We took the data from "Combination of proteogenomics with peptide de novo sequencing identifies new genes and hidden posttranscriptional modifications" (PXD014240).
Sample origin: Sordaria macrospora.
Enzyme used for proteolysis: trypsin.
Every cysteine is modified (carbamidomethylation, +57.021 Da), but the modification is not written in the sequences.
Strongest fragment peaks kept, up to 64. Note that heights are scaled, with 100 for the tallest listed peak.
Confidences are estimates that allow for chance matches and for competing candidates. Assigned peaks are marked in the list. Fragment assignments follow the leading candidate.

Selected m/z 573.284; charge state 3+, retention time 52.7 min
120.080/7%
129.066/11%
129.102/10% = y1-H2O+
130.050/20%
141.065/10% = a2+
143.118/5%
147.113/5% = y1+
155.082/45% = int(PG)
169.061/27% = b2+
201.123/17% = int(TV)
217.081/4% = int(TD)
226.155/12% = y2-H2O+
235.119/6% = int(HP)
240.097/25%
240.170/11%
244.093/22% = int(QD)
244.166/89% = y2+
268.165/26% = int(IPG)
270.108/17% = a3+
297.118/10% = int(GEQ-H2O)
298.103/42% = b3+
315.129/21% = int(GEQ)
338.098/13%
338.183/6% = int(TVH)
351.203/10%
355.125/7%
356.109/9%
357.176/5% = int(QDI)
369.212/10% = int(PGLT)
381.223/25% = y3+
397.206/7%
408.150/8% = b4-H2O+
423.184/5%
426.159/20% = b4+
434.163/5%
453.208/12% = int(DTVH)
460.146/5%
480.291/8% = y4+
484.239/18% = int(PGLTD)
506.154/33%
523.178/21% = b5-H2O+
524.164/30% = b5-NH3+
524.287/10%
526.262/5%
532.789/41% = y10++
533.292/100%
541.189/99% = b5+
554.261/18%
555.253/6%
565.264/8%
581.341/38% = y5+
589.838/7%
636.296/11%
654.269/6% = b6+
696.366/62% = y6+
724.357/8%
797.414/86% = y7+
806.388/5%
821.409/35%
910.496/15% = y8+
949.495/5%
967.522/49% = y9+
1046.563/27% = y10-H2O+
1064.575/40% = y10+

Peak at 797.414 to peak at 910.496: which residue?
That is a gap of 113.082, so it matches leucine or isoleucine (L/I) (residue mass 113.084).

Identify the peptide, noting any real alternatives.
(pyro)-QGEQDIPGLTDTVHPK (0.99)

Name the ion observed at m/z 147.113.
For m/z 147.113, the assignment is y1+: the last residue (K), charge 1+.